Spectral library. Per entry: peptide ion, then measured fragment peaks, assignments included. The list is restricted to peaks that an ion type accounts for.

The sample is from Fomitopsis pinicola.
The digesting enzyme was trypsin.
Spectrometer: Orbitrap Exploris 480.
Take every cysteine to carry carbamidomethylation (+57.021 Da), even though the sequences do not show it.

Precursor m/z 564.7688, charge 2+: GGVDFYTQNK
	120.081 = 999 Imm-F
	129.103 = 159 y1-18
	136.076 = 107 Imm-Y
	147.113 = 106 y1
	214.118 = 98 b3
	261.156 = 95 y2
	329.148 = 51 b4
	371.206 = 56 y3-18
	372.190 = 104 y3-17
	490.263 = 202 y4
	653.328 = 222 y5
	800.399 = 76 y6
	915.412 = 197 y7
Match confidence: 0.99

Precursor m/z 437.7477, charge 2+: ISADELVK
	129.102 = 150 y1-18
	130.085 = 54 y1-17
	147.113 = 147 y1
	173.128 = 369 a2
	183.113 = 77 b2-18
	187.070 = 66 int(AD)
	201.123 = 183 b2
	243.134 = 63 int(EL)
	245.078 = 54 int(DE)
	246.181 = 146 y2
	316.115 = 164 int(ADE)
	358.160 = 111 int(DEL)
	359.269 = 79 y3
	403.146 = 255 int(SADE)
	429.201 = 72 int(ADEL)
	488.310 = 138 y4
	498.216 = 64 b5-18
	516.230 = 235 b5
	603.329 = 78 y5
	674.375 = 310 y6
	761.405 = 999 y7
Match confidence: 0.99

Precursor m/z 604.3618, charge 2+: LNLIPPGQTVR
	175.119 = 118 y1
	228.134 = 599 b2
	329.187 = 65 y6^2
	341.219 = 316 b3
	377.711 = 141 y7^2
	657.370 = 74 y6
	737.397 = 68 y7-17
	754.420 = 999 y7
	867.499 = 63 y8
Match confidence: 0.99

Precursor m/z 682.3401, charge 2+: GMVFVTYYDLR
	120.081 = 912 Imm-F
	136.076 = 999 Imm-Y
	175.119 = 550 y1
	189.070 = 470 b2
	288.138 = 439 b3
	288.203 = 950 y2
	830.403 = 932 y6
	929.478 = 756 y7
	1076.538 = 565 y8
Match confidence: 0.99